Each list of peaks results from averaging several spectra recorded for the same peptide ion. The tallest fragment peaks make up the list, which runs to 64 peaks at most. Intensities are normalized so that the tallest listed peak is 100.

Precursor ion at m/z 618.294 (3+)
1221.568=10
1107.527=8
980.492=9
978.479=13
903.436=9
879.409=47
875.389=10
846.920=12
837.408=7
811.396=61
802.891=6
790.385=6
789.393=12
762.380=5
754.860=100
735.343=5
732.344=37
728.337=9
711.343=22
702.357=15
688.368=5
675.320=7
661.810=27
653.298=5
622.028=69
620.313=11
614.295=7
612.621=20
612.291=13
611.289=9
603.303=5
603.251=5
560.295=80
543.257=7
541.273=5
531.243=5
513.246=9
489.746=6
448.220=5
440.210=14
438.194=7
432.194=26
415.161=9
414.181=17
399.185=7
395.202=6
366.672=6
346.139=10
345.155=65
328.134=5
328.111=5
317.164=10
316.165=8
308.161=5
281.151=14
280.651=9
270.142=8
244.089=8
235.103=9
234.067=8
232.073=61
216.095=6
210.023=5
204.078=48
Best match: C(+57.02)AISVTNEVFGDPC(+57.02)RK
How sure: 99%
Modified residues: carbamidomethylation on C1 and carbamidomethylation on C14; Formula: C77H125N23O26S2; Calculated monoisotopic mass: 1851.8608 Da; Share of listed intensity explained: 74%
Annotation:
1221.568=10 (y10+)
1107.527=8 (y9+)
980.492=9 (?)
978.479=13 (y8+)
903.436=9 (?)
879.409=47 (y7+)
875.389=10 (b8+)
846.920=12 (y15++)
837.408=7 (?)
811.396=61 (y14++)
802.891=6 (y14-NH3++)
790.385=6 (?)
789.393=12 (?)
762.380=5 (?)
754.860=100 (y13++)
735.343=5 (?)
732.344=37 (y6+)
728.337=9 (b7-H2O+)
711.343=22 (y12++)
702.357=15 (?)
688.368=5 (?)
675.320=7 (y5+)
661.810=27 (y11++)
653.298=5 (y11-NH3++)
622.028=69 (?)
620.313=11 (?)
614.295=7 (b6-H2O+)
612.621=20 (p-NH3+++)
612.291=13 (p-H2O+++)
611.289=9 (y10++)
603.303=5 (?)
603.251=5 (?)
560.295=80 (y4+)
543.257=7 (?)
541.273=5 (y14+++)
531.243=5 (?)
513.246=9 (b5-H2O+)
489.746=6 (y8++)
448.220=5 (?)
440.210=14 (y7++)
438.194=7 (?)
432.194=26 (b4+)
415.161=9 (?)
414.181=17 (b4-H2O+)
399.185=7 (?)
395.202=6 (?)
366.672=6 (y6++)
346.139=10 (?)
345.155=65 (b3+)
328.134=5 (?)
328.111=5 (?)
317.164=10 (a3+)
316.165=8 (?)
308.161=5 (?)
281.151=14 (?)
280.651=9 (y4++)
270.142=8 (?)
244.089=8 (internal NE)
235.103=9 (?)
234.067=8 (?)
232.073=61 (b2+)
216.095=6 (internal TN)
210.023=5 (?)
204.078=48 (a2+)

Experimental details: Species: Zea mays. The data were collected using CID fragmentation.